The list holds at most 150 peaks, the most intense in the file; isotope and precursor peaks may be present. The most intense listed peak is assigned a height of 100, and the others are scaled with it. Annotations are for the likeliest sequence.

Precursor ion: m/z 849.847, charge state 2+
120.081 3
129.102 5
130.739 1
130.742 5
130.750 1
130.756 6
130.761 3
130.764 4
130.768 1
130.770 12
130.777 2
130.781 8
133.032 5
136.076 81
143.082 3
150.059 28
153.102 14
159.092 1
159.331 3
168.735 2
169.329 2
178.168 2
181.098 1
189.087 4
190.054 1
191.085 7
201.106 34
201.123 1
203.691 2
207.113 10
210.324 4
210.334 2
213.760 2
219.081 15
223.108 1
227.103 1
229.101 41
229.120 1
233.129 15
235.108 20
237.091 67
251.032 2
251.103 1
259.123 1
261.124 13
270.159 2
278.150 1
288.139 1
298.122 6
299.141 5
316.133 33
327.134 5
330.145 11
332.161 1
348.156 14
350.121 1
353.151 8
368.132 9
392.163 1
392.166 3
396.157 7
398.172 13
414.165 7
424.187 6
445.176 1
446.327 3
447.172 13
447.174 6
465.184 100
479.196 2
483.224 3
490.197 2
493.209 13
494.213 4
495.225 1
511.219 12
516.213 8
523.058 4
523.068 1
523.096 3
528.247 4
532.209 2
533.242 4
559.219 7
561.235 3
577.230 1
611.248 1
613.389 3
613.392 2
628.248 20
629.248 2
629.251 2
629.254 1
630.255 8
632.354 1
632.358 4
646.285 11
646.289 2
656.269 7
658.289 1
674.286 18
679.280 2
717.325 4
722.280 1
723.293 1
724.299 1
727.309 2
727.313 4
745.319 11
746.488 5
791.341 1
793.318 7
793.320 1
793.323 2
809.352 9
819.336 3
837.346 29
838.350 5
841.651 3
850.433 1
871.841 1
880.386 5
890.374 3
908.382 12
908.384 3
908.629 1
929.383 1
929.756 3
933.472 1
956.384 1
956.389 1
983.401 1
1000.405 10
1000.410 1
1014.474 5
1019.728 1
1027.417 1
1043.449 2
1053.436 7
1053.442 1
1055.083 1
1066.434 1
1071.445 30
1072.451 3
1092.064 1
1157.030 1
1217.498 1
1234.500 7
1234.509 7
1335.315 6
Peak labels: [(150.059, "y1 +M"), (237.091, "y2 +S"), (368.132, "y3 +M"), (465.184, "y4 +P"), (628.248, "y5 +Y"), (235.108, "b2 +YA"), (398.172, "b3 +Y"), (495.225, "b4 +P"), (658.289, "b5 +Y"), (745.319, "b6 +S"), (908.382, "b7 +Y"), (1071.445, "b8 +Y"), (1234.509, "b9 +Y"), (219.081, "y2-H2O"), (350.121, "y3-H2O"), (447.174, "y4-H2O"), (727.309, "b6-H2O"), (890.374, "b7-H2O"), (1053.436, "b8-H2O"), (207.113, "a2"), (717.325, "a6"), (880.386, "a7"), (1043.449, "a8"), (201.106, "int. PM-CO"), (223.108, "int. YS-CO"), (229.101, "int. PM"), (233.129, "int. YP-CO"), (251.103, "int. YS"), (261.124, "int. YP"), (298.122, "int. PMS-H2O"), (299.141, "int. YY-CO"), (316.133, "int. PMS"), (327.134, "int. YY"), (330.145, "int. PYS-H2O"), (332.161, "int. AYP"), (348.156, "int. PYS"), (392.163, "int. YPM"), (396.157, "int. YSY-H2O"), (414.165, "int. YSY"), (424.187, "int. YPY"), (479.196, "int. YPMS"), (490.197, "int. YYY"), (511.219, "int. YPYS"), (577.230, "int. YSYY"), (674.286, "int. PYSYY"), (837.346, "int. PYSYYY"), (136.076, "imm(Y)"), (629.248, "y5 iso1"), (629.251, "y5 iso1"), (629.254, "y5 iso1"), (838.350, "int. PYSYYY iso1"), (1072.451, "b8 iso1")]
Peptide call: YAYPYSYYYPMSM 99%
PTMs: none | Molecular formula: C83H103N13O22S2 | Monoisotopic mass: 1697.6782 Da | Organism: Homo sapiens | Measured neutral mass: 1697.679 Da | Order taken from the database: Y1-A2

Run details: Taxon: Homo sapiens. The spectra come from peptides that were not subjected to protease digestion. Instrument = Q Exactive HF.